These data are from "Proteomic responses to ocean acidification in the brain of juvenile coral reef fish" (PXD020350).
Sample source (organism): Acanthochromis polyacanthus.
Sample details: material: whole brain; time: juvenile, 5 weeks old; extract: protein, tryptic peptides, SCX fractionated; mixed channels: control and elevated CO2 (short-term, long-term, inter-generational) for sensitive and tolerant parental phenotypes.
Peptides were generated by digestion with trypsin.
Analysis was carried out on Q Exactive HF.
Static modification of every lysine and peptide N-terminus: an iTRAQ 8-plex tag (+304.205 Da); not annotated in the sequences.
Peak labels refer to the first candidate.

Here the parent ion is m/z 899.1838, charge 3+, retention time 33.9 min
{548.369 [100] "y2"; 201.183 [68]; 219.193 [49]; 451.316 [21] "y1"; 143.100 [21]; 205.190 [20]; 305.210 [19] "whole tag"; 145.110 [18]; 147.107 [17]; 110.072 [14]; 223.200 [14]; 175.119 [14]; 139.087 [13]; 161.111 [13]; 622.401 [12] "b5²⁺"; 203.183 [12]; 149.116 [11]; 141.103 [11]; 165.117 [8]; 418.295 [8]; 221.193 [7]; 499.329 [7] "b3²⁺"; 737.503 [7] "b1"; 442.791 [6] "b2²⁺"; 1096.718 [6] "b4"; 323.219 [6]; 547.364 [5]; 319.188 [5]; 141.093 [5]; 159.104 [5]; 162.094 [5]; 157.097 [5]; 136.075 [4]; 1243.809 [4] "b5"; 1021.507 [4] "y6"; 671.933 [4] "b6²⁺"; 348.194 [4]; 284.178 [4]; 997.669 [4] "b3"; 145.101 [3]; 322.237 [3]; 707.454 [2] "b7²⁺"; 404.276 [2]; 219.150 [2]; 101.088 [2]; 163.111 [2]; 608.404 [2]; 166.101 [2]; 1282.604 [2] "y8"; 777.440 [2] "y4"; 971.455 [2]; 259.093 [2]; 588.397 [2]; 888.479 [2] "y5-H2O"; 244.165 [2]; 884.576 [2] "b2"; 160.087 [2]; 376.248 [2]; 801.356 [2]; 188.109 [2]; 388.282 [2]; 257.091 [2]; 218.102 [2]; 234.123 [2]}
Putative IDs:
1) KFLVFVANFDENDPK (prob. 90%)
Formula: C105[13C]21H195N28[15N]3O33 | Theoretical neutral mass: 2694.5149 Da | Matched intensity: 34% | Backbone bonds with an ion: 11 of 14 | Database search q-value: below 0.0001